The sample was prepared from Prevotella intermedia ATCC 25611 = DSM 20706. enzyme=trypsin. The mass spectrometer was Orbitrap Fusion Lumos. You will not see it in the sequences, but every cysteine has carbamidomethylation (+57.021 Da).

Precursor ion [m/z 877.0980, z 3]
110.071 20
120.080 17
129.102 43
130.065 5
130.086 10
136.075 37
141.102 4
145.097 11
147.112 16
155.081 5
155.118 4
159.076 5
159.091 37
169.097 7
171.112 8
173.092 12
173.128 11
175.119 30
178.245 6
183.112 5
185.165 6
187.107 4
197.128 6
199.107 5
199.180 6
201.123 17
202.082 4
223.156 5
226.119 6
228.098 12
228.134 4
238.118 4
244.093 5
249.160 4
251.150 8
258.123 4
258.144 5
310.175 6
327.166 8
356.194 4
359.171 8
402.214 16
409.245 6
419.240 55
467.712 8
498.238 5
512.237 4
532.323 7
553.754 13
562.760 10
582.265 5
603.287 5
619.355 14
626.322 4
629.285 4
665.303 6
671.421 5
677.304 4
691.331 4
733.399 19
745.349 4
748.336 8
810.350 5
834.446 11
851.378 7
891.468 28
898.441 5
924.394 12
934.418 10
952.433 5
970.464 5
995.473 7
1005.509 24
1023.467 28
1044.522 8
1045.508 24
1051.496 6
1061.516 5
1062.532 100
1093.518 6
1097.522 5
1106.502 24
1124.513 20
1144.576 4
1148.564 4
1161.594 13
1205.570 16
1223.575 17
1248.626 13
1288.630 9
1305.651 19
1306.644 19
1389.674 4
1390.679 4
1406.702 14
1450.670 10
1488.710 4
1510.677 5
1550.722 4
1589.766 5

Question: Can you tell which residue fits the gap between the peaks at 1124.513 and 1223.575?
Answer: Between the peaks lies a gap of 99.062, matching valine (V), for which the residue mass is 99.068.

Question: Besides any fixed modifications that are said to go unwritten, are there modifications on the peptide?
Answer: No, none to report.

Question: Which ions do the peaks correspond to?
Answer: y1 +R = 175.119, y3 +PF = 419.240, y4 +L = 532.323, y5 +S = 619.355, y6 +N = 733.399, y7 +T = 834.446, y8 +G = 891.468, y9 +N = 1005.509, y10 +G = 1062.532, y11 +V = 1161.594, y12 +S = 1248.626, y13 +G = 1305.651, y14 +T = 1406.702, b2 +TA = 173.092, b3 +W = 359.171, b7 = 810.350, b8 +N = 924.394, b9 +V = 1023.467, b9^2 = 512.237, b10 +T = 1124.513, b10^2 = 562.760, b11 +V = 1223.575, b13^2 +TG = 691.331, y3-NH3 = 402.214, y10-H2O = 1044.522, y10-NH3 = 1045.508, y11-NH3 = 1144.576, y13-NH3 = 1288.630, y14-NH3 = 1389.674, b2-H2O = 155.081, b10-H2O = 1106.502, b10-H2O^2 = 553.754, b11-H2O = 1205.570, b11-H2O^2 = 603.287, b14-H2O = 1450.670, b15-NH3 = 1550.722, a2 = 145.097, a9 = 995.473, internal TG = 159.076, internal SV-H2O = 169.097, internal VT-CO = 173.128, internal VT-H2O = 183.112, internal SV = 187.107, internal VT = 201.123, internal NS = 202.082, internal QD = 244.093, internal AW = 258.123, internal VTG = 258.144, immonium H = 110.071, immonium F = 120.080, immonium W = 159.091, y13 13C = 1306.644, y14-NH3 13C = 1390.679

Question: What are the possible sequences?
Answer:
  TAWAQDHNVTVTGSVGNGTNSLPFR (near certain, 99%)

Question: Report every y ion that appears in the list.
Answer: y1, y3, y4, y5, y6, y7, y8, y9, y10, y11, y12, y13 and y14.